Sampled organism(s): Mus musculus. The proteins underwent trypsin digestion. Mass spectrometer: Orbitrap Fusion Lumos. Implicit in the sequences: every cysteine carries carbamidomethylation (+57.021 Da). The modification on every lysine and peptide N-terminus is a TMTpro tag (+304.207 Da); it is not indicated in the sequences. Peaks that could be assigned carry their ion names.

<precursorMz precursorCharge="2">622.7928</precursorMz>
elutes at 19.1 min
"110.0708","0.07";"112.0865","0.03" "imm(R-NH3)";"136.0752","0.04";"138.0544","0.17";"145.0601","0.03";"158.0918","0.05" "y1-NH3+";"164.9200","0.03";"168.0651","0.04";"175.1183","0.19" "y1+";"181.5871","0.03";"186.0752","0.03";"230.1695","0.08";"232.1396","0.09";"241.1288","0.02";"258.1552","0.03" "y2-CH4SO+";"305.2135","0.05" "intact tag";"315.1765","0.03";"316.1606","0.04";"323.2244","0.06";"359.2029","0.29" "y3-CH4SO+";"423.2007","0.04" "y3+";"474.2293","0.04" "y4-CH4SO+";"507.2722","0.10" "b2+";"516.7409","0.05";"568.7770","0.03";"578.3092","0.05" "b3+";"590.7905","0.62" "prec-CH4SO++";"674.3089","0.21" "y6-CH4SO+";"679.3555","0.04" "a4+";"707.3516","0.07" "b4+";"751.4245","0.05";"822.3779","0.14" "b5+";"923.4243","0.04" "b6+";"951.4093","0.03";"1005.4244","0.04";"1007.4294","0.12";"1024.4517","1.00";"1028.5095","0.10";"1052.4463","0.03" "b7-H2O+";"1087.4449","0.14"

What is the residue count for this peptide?
8 residues.

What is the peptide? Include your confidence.
1. SN(+0.98)AEDTM(+15.99)R (prob. 0.95)

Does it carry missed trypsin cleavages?
No.